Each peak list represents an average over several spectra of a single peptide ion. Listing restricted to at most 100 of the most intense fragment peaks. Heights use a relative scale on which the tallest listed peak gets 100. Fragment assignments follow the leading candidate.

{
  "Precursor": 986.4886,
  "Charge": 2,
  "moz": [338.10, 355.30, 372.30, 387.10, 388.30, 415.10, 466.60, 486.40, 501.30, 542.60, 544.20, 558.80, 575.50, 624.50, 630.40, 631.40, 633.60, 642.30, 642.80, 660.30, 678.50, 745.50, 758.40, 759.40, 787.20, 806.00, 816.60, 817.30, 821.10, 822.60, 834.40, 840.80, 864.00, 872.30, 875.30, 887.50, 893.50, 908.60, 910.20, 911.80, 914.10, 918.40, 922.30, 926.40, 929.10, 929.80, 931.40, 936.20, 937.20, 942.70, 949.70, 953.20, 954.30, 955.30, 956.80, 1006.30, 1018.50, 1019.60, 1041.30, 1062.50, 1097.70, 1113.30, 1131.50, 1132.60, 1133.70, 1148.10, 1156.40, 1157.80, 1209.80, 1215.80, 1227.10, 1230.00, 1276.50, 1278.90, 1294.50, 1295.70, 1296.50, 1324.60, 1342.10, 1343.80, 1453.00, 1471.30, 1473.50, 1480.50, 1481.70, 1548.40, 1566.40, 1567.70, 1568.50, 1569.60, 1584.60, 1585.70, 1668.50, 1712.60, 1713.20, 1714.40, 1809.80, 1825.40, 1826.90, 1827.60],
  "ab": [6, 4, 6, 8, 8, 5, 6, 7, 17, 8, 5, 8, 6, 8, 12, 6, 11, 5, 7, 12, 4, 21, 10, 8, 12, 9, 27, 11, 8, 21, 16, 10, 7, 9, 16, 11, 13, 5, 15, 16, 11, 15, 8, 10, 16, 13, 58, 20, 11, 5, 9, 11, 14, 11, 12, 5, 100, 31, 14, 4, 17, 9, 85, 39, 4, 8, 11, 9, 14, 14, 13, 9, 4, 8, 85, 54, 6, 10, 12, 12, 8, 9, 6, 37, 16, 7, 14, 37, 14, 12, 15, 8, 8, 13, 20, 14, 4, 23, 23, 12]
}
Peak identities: 388.30 [y3 +QIK], 501.30 [y4 +L], 630.40 [y5 +E], 745.50 [y6 +D], 816.60 [y7 +A], 931.40 [y8 +D], 1018.50 [y9 +S], 1131.50 [y10 +L], 1294.50 [y11 +Y], 1480.50 [y12 +W], 1567.70 [y13 +S], 678.50 [b6], 954.30 [b8 +YL], 1041.30 [b9 +S], 1156.40 [b10 +D], 1584.60 [b14], 1712.60 [b15 +Q], 1276.50 [y11-H2O], 387.10 [b4-H2O], 660.30 [b6-H2O], 1324.60 [b12-H2O], 631.40 [y5 isotope], 1019.60 [y9 isotope], 1132.60 [y10 isotope], 1295.70 [y11 isotope], 1481.70 [y12 isotope], 1568.50 [y13 isotope], 1585.70 [b14 isotope]
Rank 1: FGVTSWYLSDADELQIK
Chance of being right: 99%
PTMs: none | Molecular formula: C91H134N20O29 | Monoisotopic mass: 1970.9626 Da | Source protein: Glutamate synthase [NADH] (glt1, Q9C102) | Species: Schizosaccharomyces pombe | Order taken from the database: F1-T4, I16-K17

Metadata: Organism of origin: Schizosaccharomyces pombe. Ions fragmented via CID. Expect fragment mass errors of up to 0.5 m/z.